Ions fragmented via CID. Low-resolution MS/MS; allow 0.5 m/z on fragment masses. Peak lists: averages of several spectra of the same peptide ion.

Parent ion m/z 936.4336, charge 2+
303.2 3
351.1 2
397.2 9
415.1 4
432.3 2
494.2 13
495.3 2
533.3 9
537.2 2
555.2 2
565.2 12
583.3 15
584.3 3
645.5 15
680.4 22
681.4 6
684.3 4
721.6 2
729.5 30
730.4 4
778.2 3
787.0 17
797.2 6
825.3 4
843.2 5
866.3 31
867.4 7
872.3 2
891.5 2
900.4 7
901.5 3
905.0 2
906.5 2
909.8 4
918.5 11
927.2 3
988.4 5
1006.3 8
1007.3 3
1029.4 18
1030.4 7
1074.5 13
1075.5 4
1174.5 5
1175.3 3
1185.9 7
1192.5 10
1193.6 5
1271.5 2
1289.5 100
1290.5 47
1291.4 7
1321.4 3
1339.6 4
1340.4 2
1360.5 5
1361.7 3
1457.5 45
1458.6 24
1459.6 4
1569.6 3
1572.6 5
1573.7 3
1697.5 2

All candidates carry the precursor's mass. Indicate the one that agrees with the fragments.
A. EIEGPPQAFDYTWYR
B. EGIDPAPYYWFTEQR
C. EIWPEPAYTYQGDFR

Answer: B
Count of matched b and y ions: 2 for A, 22 for B and 3 for C.

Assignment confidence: 0.99
Assignments: 303.2 (y2) | 432.3 (y3) | 533.3 (y4) | 866.3 (y6) | 1029.4 (y7) | 1289.5 (y9) | 645.5 (y9++) | 1360.5 (y10) | 1457.5 (y11) | 729.5 (y11++) | 1572.6 (y12) | 787.0 (y12++) | 583.3 (b6) | 843.2 (b8) | 1006.3 (b9) | 1339.6 (b11) | 1569.6 (b13) | 1271.5 (y9-H2O) | 397.2 (b4-H2O) | 494.2 (b5-H2O) | 565.2 (b6-H2O) | 825.3 (b8-H2O) | 988.4 (b9-H2O) | 555.2 (a6) | 680.4 (y5 or b7) | 1192.5 (y8 or b10) | 495.3 (b5-H2O isotope) | 584.3 (b6 isotope) | 867.4 (y6 isotope) | 1007.3 (b9 isotope) | 1030.4 (y7 isotope) | 1290.5 (y9 isotope) | 1340.4 (b11 isotope) | 1361.7 (y10 isotope) | 1458.6 (y11 isotope) | 1573.7 (y12 isotope)